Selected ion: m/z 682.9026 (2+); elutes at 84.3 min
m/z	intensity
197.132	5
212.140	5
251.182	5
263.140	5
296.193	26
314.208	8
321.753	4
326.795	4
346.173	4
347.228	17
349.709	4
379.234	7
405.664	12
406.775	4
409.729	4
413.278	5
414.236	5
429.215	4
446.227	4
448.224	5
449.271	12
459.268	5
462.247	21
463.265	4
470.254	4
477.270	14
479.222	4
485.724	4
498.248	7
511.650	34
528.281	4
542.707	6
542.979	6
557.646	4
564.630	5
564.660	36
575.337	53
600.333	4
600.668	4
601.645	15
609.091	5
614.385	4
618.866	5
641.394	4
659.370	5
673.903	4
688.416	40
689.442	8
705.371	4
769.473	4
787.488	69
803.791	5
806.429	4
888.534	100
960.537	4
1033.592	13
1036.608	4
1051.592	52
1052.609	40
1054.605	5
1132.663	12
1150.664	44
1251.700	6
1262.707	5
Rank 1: LTVYTVLIDVTK
Confidence: confident, 99%
Could also be: nothing close
Mods: none
Molecular formula: C64H109N13O19
Calculated monoisotopic mass: 1363.7963 Da
Error: -4.1 ppm
Explained intensity: 62%
Cleavages seen: 9 of 11
Protein: Acid ceramidase (ASAH1, Q17QB3)
Position in protein: 367-378
Order taken from the database: V10-K12
Ion assignments: y3 (347.228) | y4 (462.247) | y5 (575.337) | y6 (688.416) | y7 (787.488) | y8 (888.534) | y9 (1051.592) | y10 (1150.664) | y11 (1251.700) | b3 (314.208) | b4 (477.270) | y7-H2O (769.473) | y9-H2O (1033.592) | y10-H2O (1132.663) | b2-H2O (197.132) | b3-H2O (296.193) | b4-H2O (459.268) | b6-H2O (659.370) | a4 (449.271) | precursor-H2O(2+) (673.903)

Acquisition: The biological source of the sample is Bos taurus. The proteins had been digested by trypsin. These spectra were measured on timsTOF.